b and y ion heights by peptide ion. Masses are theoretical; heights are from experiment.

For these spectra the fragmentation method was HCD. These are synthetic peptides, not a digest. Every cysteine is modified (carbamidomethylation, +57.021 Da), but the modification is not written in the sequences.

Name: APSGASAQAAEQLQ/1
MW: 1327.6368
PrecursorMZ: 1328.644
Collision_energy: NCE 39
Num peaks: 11
147.076 19 y1
169.097 15 b2
256.129 8 b3
260.160 12 y2
313.151 100 b4
384.188 40 b5
471.220 43 b6
542.257 21 b7
670.315 29 b8
741.353 15 b9
812.390 2 b10

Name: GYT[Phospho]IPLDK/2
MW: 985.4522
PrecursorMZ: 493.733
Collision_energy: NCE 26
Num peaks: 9
147.113 7 y1
221.092 12 b2
262.140 9 y2
375.224 3 y3
402.106 14 b3
465.223 3 y7++
472.277 100 y4
585.361 16 y5
766.375 10 y6

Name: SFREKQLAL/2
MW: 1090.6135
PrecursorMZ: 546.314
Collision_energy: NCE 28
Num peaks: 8
132.102 7 y1
203.139 20 y2
388.706 20 b6++
445.248 73 b7++
480.767 100 b8++
648.346 27 b5
776.405 33 b6
889.489 20 b7

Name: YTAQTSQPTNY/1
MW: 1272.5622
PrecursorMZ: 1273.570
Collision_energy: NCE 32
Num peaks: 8
265.118 21 b2
296.124 28 y2
397.172 10 y3
464.214 26 b4
494.225 100 y4
565.262 20 b5
652.294 10 b6
780.352 21 b7

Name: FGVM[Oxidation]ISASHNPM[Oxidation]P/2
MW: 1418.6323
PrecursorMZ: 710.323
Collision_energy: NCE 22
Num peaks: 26
116.071 4 y1
205.097 2 b2
263.106 2 y2
304.166 4 b3
360.159 22 y3
451.201 11 b4
474.202 3 y4
530.748 4 b10++
558.744 6 y10++
564.285 11 b5
579.274 9 b11++
608.278 4 y11++
611.261 3 y5
636.789 1 y12++
651.317 3 b6
652.792 100 b12++
698.293 6 y6
722.354 3 b7
769.330 5 y7
856.362 15 y8
946.445 2 b9
969.446 6 y9
1060.488 12 b10
1116.481 3 y10
1157.541 1 b11
1304.576 2 b12

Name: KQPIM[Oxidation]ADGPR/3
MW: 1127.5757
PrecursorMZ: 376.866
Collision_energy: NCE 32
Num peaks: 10
175.119 22 y1
257.161 8 b2
272.172 7 y2
329.193 100 y3
354.214 11 b3
444.220 26 y4
467.298 46 b4
515.257 49 y5
614.333 2 b5
662.293 5 y6

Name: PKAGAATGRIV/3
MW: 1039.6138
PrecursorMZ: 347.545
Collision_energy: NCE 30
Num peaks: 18
118.086 4 y1
213.129 3 b5++
226.155 11 b2
231.170 4 y2
248.648 1 b6++
273.174 6 y5++
297.192 4 b3
354.214 4 b4
387.271 5 y3
405.733 3 b9++
425.251 12 b5
444.293 100 y4
472.288 3 y10++
496.288 8 b6
545.341 85 y5
616.378 9 y6
744.436 2 y8
815.473 2 y9

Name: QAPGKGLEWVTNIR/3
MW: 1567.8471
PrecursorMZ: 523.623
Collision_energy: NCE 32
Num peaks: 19
175.119 11 y1
200.103 14 b2
252.150 3 y4++
288.203 4 y2
297.156 2 b3
301.685 2 y5++
394.724 2 y6++
402.246 15 y3
503.294 100 y4
602.362 55 y5
608.346 12 y10++
636.857 9 y11++
685.383 59 y12++
720.902 4 y13++
788.441 36 y6
917.484 17 y7
1030.568 5 y8
1087.589 16 y9
1272.706 2 y11

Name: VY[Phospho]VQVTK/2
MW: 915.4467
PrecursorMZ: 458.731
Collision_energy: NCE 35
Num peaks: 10
147.113 31 y1
248.160 44 y2
343.105 100 b2
347.229 27 y3
442.174 36 b3
475.287 13 y4
570.232 30 b4
574.356 29 y5
669.301 2 b5
817.386 31 y6

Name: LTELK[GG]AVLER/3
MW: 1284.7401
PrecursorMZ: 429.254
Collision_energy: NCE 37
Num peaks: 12
175.119 42 y1
215.139 24 b2
304.162 21 y2
344.182 9 b3
415.248 3 y6++
417.246 72 y3
457.266 2 b4
471.790 2 y7++
516.314 52 y4
587.351 100 y5
829.489 18 y6
942.573 8 y7

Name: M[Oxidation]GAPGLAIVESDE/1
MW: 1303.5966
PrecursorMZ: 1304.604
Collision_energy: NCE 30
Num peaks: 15
148.060 3 y1
205.064 24 b2
276.101 28 b3
350.119 4 y3
430.175 10 b5
479.162 9 y4
543.260 44 b6
578.230 10 y5
614.297 79 b7
691.314 8 y6
727.381 66 b8
826.449 30 b9
955.492 13 b10
1029.510 100 y10
1100.547 7 y11

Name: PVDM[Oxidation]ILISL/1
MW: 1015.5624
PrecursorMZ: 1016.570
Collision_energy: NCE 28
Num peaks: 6
312.155 11 b3
459.191 43 b4
572.275 71 b5
685.359 100 b6
798.443 44 b7
885.475 10 b8